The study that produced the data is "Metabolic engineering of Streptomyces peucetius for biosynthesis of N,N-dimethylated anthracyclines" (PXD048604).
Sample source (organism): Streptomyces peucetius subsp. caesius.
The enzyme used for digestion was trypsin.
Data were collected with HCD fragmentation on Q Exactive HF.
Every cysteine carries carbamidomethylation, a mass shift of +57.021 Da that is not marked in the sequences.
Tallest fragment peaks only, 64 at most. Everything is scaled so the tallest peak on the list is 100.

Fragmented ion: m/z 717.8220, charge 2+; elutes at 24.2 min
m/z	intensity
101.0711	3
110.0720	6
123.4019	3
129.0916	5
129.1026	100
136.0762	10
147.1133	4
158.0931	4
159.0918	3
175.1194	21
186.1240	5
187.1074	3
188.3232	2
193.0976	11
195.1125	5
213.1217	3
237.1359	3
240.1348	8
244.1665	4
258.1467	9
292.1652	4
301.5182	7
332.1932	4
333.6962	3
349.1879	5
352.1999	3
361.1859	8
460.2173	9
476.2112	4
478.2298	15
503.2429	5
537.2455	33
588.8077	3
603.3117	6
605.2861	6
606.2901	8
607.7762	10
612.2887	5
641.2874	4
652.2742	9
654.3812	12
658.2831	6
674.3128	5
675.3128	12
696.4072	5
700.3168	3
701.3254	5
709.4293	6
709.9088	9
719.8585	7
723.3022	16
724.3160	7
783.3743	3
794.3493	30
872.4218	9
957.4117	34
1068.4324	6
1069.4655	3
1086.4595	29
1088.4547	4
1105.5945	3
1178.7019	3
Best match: GYKEYAADGMSSR, 0.99
Chemical formula: C60H91N17O22S | Precursor error: +3.4 ppm | Observed mass: 1433.629 Da | Order not fixed by the main ion series: G1-Y2, G9-M10
Explained peaks: 175.1194: y1, 537.2455: y5, 652.2742: y6, 794.3493: y8, 957.4117: y9, 607.7762: y11^2+, 349.1879: b3, 478.2298: b4, 641.2874: b5, 783.3743: b7, 1086.4595: b10, 158.0931: y1-17, 460.2173: b4-18, 193.0976: a2, 240.1348: KE-18 internal, 258.1467: KE internal, 292.1652: YK internal, 136.0762: Y immonium